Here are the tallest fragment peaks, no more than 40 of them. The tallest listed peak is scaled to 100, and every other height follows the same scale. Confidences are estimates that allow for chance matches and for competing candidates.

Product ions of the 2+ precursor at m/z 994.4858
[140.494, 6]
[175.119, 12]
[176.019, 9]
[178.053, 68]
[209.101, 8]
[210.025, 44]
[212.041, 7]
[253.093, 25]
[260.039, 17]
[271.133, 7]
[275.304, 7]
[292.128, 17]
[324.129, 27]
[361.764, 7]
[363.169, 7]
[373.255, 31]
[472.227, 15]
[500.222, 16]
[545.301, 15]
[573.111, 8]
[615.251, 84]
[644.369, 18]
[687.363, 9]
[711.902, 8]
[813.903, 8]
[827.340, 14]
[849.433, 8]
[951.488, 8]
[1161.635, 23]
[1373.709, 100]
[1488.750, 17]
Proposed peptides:
* YQAHDPDNQFKVGDVVR - near certain
Formula: C87H130N26O28
Theoretical neutral mass: 1986.9548 Da
Mass error: +1.1 ppm
Precursor neutral mass: 1986.957 Da
Order taken from the database: Y1-Q2, P6-D7, N8-K11, G13-D14
Ions assigned: y1 = 175.119 | y3 = 373.255 | y5 = 545.301 | y6 = 644.369 | y10 = 1161.635 | y12 = 1373.709 | y12++ = 687.363 | y13 = 1488.750 | b2 = 292.128 | b3 = 363.169 | b4 = 500.222 | b5 = 615.251 | b7 = 827.340 | a4 = 472.227 | internal AH = 209.101 | internal HD = 253.093 | internal AHD = 324.129

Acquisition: The sample was obtained from Arabidopsis thaliana. Digestion protease: trypsin. The experiment used Q Exactive as its mass spectrometer.